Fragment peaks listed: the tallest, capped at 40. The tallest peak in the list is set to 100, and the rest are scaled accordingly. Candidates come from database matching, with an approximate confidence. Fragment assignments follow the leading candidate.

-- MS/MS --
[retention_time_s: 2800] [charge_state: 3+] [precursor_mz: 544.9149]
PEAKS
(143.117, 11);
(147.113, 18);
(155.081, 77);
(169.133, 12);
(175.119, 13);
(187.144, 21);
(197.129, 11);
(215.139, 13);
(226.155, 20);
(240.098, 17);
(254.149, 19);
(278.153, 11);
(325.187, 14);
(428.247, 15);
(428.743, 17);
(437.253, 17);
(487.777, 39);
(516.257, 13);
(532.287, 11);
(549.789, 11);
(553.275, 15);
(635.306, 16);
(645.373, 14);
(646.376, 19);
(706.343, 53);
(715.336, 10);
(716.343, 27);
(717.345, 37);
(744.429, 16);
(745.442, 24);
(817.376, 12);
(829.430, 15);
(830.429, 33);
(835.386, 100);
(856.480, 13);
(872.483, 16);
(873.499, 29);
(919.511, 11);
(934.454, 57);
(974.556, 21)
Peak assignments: 175.119 is y1 | 549.789 is y9++ | 872.483 is y7
Peptide candidates: {"EMNC[Carbamidomethyl]PETFAQIHR": 0.90}
Modified residues: carbamidomethylation on C4
Calculated monoisotopic mass: 1631.7184 Da
Error: +2.7 ppm
Matched intensity: 4%
Source protein: Protein O-glucosyltransferase 2 (POGLUT2, A0AAA9SME9)
Position in protein: 150-162
Another precursor seems to contribute: GPVEADELMK/2 at m/z 544.77, with 147.113 is y1 | 155.081 is b2 | 254.149 is b3 | 278.153 is y2 | 635.306 is y5 | 706.343 is y6 | 835.386 is y7 | 934.454 is y8

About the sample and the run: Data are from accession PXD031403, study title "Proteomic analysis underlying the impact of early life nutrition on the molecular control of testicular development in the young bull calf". Taxon: Bos taurus. Sample details: material: testes parenchyma. Digestion: trypsin. Fragmentation was carried out by HCD, with Q Exactive as the instrument.